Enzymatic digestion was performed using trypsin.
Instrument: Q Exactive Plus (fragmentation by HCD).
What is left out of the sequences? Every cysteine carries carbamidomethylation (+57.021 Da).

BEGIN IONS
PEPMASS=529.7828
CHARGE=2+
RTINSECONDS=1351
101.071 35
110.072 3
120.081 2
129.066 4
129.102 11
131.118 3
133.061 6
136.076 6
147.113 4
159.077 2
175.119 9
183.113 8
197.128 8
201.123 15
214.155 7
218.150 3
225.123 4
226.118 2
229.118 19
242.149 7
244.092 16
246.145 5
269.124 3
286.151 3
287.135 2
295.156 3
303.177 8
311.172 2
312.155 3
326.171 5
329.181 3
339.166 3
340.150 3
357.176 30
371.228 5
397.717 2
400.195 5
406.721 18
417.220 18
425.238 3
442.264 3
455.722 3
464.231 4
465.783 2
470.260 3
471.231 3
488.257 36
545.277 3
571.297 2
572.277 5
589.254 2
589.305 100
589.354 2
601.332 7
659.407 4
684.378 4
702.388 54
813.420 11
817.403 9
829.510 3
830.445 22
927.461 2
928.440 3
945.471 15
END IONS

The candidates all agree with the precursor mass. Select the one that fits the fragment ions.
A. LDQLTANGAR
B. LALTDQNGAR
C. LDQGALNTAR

Answer: A

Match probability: 99%
Fragment ions: 101.071 Q immonium, 129.066 int(GA), 175.119 y1, 201.123 a2, 214.155 int(QL-CO), 229.118 b2, 242.149 int(QL), 244.092 int(DQ), 269.124 int(TAN-H2O), 286.151 y3-NH3, 287.135 int(TAN), 295.156 y6^2, 303.177 y3, 329.181 a3, 339.166 b3-H2O, 340.150 b3-NH3, 357.176 b3, 400.195 y4-NH3, 406.721 y8-H2O^2, 417.220 y4, 442.264 a4, 464.231 y9-H2O^2, 470.260 b4, 471.231 y5-NH3, 488.257 y5, 572.277 y6-NH3, 589.305 y6, 684.378 y7-H2O, 702.388 y7, 830.445 y8, 927.461 y9-H2O, 928.440 y9-NH3, 945.471 y9